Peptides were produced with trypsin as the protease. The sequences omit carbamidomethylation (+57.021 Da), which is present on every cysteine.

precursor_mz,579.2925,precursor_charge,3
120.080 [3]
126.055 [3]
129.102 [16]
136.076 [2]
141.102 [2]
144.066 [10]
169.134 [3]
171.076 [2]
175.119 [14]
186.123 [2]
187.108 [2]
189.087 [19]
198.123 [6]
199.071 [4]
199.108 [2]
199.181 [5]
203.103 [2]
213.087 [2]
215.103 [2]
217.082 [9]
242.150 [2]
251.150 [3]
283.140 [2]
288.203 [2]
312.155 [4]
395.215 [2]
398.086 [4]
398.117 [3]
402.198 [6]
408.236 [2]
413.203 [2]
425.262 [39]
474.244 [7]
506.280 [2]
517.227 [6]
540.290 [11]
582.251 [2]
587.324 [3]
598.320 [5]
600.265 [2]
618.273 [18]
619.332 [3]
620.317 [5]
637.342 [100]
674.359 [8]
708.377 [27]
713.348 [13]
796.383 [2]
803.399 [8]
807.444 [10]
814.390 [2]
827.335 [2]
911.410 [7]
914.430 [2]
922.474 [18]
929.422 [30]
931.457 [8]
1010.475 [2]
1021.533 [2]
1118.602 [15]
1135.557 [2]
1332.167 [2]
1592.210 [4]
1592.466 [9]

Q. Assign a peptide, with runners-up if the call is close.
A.
1. DTDGKTPVDVAPDHLR: 99%

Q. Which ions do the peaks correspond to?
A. 175.119 = y(1); 186.123 = int. GK; 187.108 = int. VD-CO; 189.087 = a(2); 199.071 = b(2)-H2O; 199.108 = int. TP; 213.087 = int. PD; 215.103 = int. VD; 217.082 = b(2); 251.150 = int. HL; 288.203 = y(2); 312.155 = int. PVD; 402.198 = int. TDGK; 408.236 = y(3)-NH3; 413.203 = int. TPVD; 425.262 = y(3); 517.227 = b(5); 540.290 = y(4); 600.265 = b(6)-H2O; 618.273 = b(6); 619.332 = y(5)-H2O; 620.317 = y(5)-NH3; 637.342 = y(5); 708.377 = y(6); 796.383 = b(8)-H2O; 807.444 = y(7); 814.390 = b(8); 911.410 = b(9)-H2O; 922.474 = y(8); 929.422 = b(9); 1010.475 = b(10)-H2O; 1021.533 = y(9); 1118.602 = y(10)
Probably co-isolated: ILQESLGGNAR, 2+, precursor 579.32. Ions: 474.244 = y(5); 587.324 = y(6); 674.359 = y(7); 803.399 = y(8); 931.457 = y(9)